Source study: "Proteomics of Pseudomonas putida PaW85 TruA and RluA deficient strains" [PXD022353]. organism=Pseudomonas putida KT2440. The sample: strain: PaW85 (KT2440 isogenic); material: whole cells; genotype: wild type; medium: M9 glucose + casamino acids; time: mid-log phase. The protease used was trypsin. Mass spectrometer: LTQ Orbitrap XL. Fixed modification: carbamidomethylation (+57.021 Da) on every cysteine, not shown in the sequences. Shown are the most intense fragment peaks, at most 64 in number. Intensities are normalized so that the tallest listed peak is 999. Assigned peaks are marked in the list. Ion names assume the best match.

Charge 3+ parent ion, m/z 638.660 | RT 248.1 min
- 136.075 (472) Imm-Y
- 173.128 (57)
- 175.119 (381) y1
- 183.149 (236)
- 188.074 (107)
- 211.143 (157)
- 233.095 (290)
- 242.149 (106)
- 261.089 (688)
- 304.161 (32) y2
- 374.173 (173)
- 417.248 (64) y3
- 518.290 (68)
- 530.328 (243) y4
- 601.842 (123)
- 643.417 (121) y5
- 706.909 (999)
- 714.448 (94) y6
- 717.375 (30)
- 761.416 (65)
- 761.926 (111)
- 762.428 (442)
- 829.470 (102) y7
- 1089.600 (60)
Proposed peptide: FGMLTDLGSYDALLLER
How sure: 0.90
Modifications: none | Formula: C86H136N20O27S | Monoisotopic mass: 1912.9605 Da | Bonds covered: 7 of 16 | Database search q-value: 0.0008 | Organism: Pseudomonas putida | Order not fixed by the main ion series: F1-Y10